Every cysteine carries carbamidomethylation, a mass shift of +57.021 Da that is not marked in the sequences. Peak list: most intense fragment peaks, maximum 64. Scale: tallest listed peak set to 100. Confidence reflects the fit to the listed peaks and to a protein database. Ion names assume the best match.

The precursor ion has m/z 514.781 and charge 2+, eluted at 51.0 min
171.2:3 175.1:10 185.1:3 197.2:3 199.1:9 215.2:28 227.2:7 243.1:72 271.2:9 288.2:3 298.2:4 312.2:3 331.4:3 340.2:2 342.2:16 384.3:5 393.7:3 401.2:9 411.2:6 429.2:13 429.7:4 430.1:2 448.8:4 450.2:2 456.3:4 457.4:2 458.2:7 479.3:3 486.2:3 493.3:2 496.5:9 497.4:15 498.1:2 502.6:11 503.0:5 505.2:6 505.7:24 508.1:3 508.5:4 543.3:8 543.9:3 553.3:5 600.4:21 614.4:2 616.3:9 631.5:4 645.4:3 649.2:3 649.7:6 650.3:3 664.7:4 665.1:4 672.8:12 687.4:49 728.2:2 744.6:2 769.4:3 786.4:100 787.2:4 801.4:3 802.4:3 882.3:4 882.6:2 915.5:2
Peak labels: 331.4: y3, 543.3: y5, 600.4: y6, 687.4: y7, 786.4: y8, 393.7: y8 2+, 915.5: y9, 243.1: b2, 342.2: b3, 429.2: b4, 486.2: b5, 769.4: b8, 411.2: b4-H2O, 215.2: a2, 401.2: a4, 505.7: precursor-H2O 2+
Best match: LEVSGPDAIK
P(correct): 0.99
Lower-ranked matches: none found
Modified residues: none
Calculated mass: 1027.5550 Da
Bonds covered: 7 of 9
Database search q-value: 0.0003
Source protein: Nucleoside diphosphate kinase (AB1Y20_021388, A0AB34JJF8)
Location: 113-122

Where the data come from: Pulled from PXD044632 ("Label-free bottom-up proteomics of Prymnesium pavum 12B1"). Sampled organism(s): Prymnesium parvum. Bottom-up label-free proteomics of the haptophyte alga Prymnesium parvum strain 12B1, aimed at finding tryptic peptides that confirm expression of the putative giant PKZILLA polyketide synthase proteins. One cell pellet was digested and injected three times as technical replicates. Conditions of this sample: strain: 12B1; material: lyophilized cell pellet; extract: tryptic peptides (urea/SDS lysate). For digestion, trypsin was used. Instrument: Orbitrap Fusion; fragmentation: CID. Low-resolution MS/MS; allow 0.5 m/z on fragment masses.